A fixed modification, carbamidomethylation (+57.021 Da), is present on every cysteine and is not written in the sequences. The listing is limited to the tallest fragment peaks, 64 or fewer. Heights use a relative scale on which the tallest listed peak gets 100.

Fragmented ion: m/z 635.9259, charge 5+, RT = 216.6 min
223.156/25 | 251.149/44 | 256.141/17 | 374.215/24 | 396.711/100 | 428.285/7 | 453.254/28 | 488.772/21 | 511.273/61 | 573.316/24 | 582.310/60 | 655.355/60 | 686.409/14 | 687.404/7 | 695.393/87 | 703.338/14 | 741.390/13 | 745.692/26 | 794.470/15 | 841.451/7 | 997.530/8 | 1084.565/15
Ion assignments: y3 +AQR at 374.22, y4 +H at 511.27, y4^2 at 256.14, y5 +A at 582.31, y6 +L at 695.39, y7 +V at 794.47, y13^2 at 741.39, b2 +HL at 251.15, b6 at 655.36, b7^2 +H at 396.71, b8^2 +L at 453.25, b9^2 +A at 488.77, b21^3 at 745.69, a2 at 223.16
Best match: HLAGIYHLAASGETSWHGFAQFVLAHAQR, 0.90
Monoisotopic mass: 3174.5900 Da
Explained intensity: 86%
Backbone bonds with an ion: 12 of 28
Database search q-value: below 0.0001
Protein match: dTDP-4-dehydrorhamnose reductase (rfbD, Q88LZ2)
Location: 212-240
Observed mass: 3174.593 Da
Stretches of unproven order: H1-L2, A3-Y6, A10-W16, H17-Q21, A27-R29

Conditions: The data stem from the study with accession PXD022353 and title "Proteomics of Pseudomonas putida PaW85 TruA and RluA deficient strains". This sample is of Pseudomonas putida KT2440 origin. Experimental condition: strain: PaW85 (KT2440 isogenic); material: whole cells; genotype: wild type; medium: M9 glucose + casamino acids; time: mid-log phase. Peptides were produced with trypsin as the protease. MS instrument: LTQ Orbitrap XL.